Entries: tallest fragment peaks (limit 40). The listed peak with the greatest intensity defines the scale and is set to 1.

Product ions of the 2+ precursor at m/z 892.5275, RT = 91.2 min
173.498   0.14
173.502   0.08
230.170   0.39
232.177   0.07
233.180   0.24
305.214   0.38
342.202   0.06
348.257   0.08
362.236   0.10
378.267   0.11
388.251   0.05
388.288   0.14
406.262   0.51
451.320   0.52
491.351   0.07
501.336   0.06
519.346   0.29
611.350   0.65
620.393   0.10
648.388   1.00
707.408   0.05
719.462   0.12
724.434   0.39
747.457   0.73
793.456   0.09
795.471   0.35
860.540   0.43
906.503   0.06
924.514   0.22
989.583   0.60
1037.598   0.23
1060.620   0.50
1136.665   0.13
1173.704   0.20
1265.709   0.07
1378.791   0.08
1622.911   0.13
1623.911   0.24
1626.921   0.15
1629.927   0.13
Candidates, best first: {"[TMTpro]-TLEVLEALC[Carbamidomethyl]K[TMTpro]": 0.99}
PTMs: a TMTpro tag on the N-terminus, carbamidomethylation on C9 and a TMTpro tag on K10
Elemental formula: C67[13C]14H140N14[15N]4O23S
Calculated monoisotopic mass: 1783.0411 Da
Precursor mass error: -0.3 ppm
Cleavages seen: 9 of 9
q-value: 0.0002
Protein: BLOC-1-related complex subunit 6 (Borcs6, Q66H43)
Protein positions: 351-360
Precursor neutral mass: 1783.040 Da
Order not shown by the fragments: none
Interpreted peaks:
305.214: cleaved tag
342.202: int LEV
378.267: a1+
406.262: b1+
451.320: y1+
491.351: a2+
501.336: b2-H2O+
519.346: b2+
611.350: y2+
620.393: a3+
648.388: b3+
707.408: y3-NH3+
719.462: a4+
724.434: y3+
747.457: b4+
795.471: y4+
860.540: b5+
906.503: y5-H2O+
924.514: y5+
989.583: b6+
1037.598: y6+
1060.620: b7+
1136.665: y7+
1173.704: b8+
1265.709: y8+
1378.791: y9+

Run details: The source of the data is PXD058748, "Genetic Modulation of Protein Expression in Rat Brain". The analysed material came from Rattus norvegicus. The protease used was trypsin. Instrument: Orbitrap Fusion, HCD.